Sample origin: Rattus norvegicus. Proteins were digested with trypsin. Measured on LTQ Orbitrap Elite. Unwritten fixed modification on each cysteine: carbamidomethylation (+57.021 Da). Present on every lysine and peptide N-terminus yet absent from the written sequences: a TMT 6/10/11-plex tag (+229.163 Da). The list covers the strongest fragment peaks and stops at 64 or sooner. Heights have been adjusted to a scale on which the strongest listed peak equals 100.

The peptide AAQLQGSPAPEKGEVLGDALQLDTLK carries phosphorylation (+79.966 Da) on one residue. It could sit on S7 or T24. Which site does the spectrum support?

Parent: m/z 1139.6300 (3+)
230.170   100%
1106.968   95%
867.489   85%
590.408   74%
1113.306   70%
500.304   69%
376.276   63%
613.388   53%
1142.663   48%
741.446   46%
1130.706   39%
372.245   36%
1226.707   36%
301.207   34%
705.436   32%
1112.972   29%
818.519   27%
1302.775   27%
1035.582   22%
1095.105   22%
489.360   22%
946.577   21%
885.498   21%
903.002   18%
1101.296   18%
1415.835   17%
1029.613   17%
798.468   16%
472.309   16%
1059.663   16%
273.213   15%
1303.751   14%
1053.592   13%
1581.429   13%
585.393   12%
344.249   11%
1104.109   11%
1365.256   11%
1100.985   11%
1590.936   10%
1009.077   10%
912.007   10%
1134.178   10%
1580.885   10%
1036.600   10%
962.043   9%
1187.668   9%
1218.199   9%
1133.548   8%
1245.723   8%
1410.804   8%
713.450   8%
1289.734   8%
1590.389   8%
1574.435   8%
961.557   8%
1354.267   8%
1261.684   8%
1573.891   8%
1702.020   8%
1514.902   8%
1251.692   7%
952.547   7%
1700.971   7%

Checked against y(3)+ at 590.408, y(8)+ at 1130.706 and y(17)++ at 1142.663: S7 fits, no fit for T24. The peptide is AAQLQGS(ph)PAPEKGEVLGDALQLDTLK; the site is S7.

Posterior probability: 0.99
Fragment matches:
| m/z | ion |
|---|---|
| 230.17 | cleaved tag |
| 273.21 | a(1)+ |
| 301.21 | b(1)+ |
| 344.25 | a(2)+ |
| 372.25 | b(2)+ |
| 376.28 | y(1)+ |
| 472.31 | a(3)+ |
| 489.36 | y(2)+ |
| 500.30 | b(3)+ |
| 585.39 | a(4)+ |
| 590.41 | y(3)+ |
| 613.39 | b(4)+ |
| 705.44 | y(4)+ |
| 713.45 | a(5)+ |
| 741.45 | b(5)+ |
| 798.47 | b(6)+ |
| 818.52 | y(5)+ |
| 867.49 | b(7)-H3PO4+ |
| 903.00 | b(14)-H3PO4++ |
| 946.58 | y(6)+ |
| 1009.08 | b(16)-H3PO4++ |
| 1029.61 | y(15)++ |
| 1035.58 | b(9)-H3PO4+ |
| 1059.66 | y(7)+ |
| 1095.11 | b(18)-H3PO4++ |
| 1106.97 | prec-H3PO4+++ |
| 1130.71 | y(8)+ |
| 1133.55 | b(9)+ |
| 1142.66 | y(17)++ |
| 1218.20 | y(19)-NH3++ |
| 1226.71 | y(19)++ |
| 1245.72 | y(9)+ |
| 1261.68 | b(11)-H3PO4+ |
| 1289.73 | y(21)-H3PO4++ |
| 1365.26 | b(23)-H3PO4++ |
| 1415.84 | y(11)+ |
| 1514.90 | y(12)+ |
| 1700.97 | y(14)+ |